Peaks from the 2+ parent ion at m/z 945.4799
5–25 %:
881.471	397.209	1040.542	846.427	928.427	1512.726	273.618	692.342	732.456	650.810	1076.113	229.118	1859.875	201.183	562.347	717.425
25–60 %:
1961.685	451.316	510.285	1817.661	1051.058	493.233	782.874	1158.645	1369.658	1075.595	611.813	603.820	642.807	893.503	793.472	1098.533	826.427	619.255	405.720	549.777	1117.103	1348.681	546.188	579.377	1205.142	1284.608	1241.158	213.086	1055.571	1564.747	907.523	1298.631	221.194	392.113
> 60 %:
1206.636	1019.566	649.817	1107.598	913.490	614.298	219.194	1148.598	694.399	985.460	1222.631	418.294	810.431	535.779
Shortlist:
1) [+304.2054]-DTFS[+79.9663]YVVDAGK[+304.2054], probability 0.70
2) [+304.2054]-DT[+79.9663]FSYVVDAGK[+304.2054], probability 0.25
3) [+304.2054]-DTFSY[+79.9663]VVDAGK[+304.2054], probability 0.05
Ions assigned (top candidate): y1+ 451.316 | y3-NH3+ 562.347 | y3+ 579.377 | y8++ 611.813 | y4+ 694.399 | y5+ 793.472 | y7+ 1055.571 | y8+ 1222.631 | b9-H3PO4+ 1284.608 | y9+ 1369.658

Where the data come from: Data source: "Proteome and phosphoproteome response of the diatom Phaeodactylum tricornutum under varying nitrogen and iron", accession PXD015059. Organism: Phaeodactylum tricornutum. Recorded for this sample: material: cells; fraction: fraction 2. Acquired on LTQ Orbitrap Velos.